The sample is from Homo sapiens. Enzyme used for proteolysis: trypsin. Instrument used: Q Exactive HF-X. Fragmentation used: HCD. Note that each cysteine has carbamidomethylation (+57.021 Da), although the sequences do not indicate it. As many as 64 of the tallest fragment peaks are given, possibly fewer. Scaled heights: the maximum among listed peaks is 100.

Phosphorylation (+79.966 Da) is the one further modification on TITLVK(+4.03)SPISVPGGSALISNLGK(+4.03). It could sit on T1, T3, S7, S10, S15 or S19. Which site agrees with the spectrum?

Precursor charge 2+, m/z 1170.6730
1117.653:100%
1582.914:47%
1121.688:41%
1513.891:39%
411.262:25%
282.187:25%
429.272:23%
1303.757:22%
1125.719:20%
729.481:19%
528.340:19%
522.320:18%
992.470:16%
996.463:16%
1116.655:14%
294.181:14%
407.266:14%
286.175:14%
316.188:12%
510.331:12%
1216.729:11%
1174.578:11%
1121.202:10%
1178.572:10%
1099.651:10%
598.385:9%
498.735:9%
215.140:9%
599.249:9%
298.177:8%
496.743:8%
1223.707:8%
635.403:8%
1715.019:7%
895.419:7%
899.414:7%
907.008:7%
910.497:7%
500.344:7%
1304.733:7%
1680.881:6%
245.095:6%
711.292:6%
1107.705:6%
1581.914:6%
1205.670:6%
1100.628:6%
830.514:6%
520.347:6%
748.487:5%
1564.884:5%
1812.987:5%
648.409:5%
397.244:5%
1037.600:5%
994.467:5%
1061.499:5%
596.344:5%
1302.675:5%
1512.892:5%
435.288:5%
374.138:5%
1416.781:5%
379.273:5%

It is S7, and not S10, that fits b9 at 1037.600, y14 at 1303.757 and y16 at 1513.891. Modification at S7 explains b3 at 316.188, b4 at 429.272 and b5 at 528.340; modification at T3 does not. Ion(s) b3 at 316.188, b4 at 429.272 and b5 at 528.340: match for S7, no match for T1. The site is S7: TITLVK(+4.03)S(+79.97)PISVPGGSALISNLGK(+4.03).

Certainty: confident
Explained peaks: b2 215.140, b3-H2O 298.177, b3 316.188, PISV internal 397.244, b4-H2O 411.262, b4 429.272, y4 435.288, a5 500.344, b5-H2O 510.331, y5 522.320, b5 528.340, y6 635.403, b7-H3PO4 729.481, y7 748.487, y18^2 907.008, b9 1037.600, y12-H2O 1099.651, y12-NH3 1100.628, y12 1117.653, parent-H3PO4^2 1121.688, b11-H3PO4 1125.719, y13 1216.729, b11 1223.707, y14 1303.757, b14-H2O 1416.781, y16 1513.891, y17-H3PO4 1582.914, y17 1680.881, y18-H3PO4 1715.019